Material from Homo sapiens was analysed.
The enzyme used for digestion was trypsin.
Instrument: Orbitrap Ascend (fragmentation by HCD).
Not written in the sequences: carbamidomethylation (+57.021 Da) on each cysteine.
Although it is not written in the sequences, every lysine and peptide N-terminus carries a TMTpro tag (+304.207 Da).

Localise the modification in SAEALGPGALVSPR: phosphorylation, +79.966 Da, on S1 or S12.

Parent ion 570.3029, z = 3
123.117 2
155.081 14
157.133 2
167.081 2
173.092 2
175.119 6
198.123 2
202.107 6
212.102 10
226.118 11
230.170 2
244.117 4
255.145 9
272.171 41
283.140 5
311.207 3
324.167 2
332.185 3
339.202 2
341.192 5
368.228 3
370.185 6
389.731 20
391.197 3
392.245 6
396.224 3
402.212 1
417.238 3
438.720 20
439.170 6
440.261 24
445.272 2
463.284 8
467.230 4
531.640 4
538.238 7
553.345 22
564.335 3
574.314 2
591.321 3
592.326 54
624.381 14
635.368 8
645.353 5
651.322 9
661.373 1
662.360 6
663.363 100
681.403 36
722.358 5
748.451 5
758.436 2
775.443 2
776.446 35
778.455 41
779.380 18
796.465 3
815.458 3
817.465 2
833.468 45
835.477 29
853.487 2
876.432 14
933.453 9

Answer: S12 (SAEALGPGALVS[Phospho]PR). A modification at S12 accounts for b3 at 592.326, b4 at 663.363 and b6 at 833.468, whereas one at S1 does not.

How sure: 99%
Peak identities: {"175.119": "y1 +R", "272.171": "y2 +P", "439.170": "y3 +S[Phospho]", "538.238": "y4 +V", "651.322": "y5 +L", "722.358": "y6 +A", "779.380": "y7 +G", "876.432": "y8 +P", "438.720": "y8^2", "933.453": "y9 +G", "467.230": "y9^2", "392.245": "b1 +S", "463.284": "b2 +A", "592.326": "b3 +E", "663.363": "b4 +A", "776.446": "b5 +L", "833.468": "b6 +G", "255.145": "y2-17", "341.192": "y3-98", "440.261": "y4-98", "553.345": "y5-98", "624.381": "y6-98", "681.403": "y7-98", "778.455": "y8-98", "389.731": "y8-98^2", "835.477": "y9-98", "445.272": "b2-18", "574.314": "b3-18", "645.353": "b4-18", "758.436": "b5-18", "815.458": "b6-18", "564.335": "a3", "635.368": "a4", "748.451": "a5", "155.081": "internal GP", "212.102": "internal GPG", "226.118": "internal PGA", "283.140": "internal GPGA", "339.202": "internal ALGP"}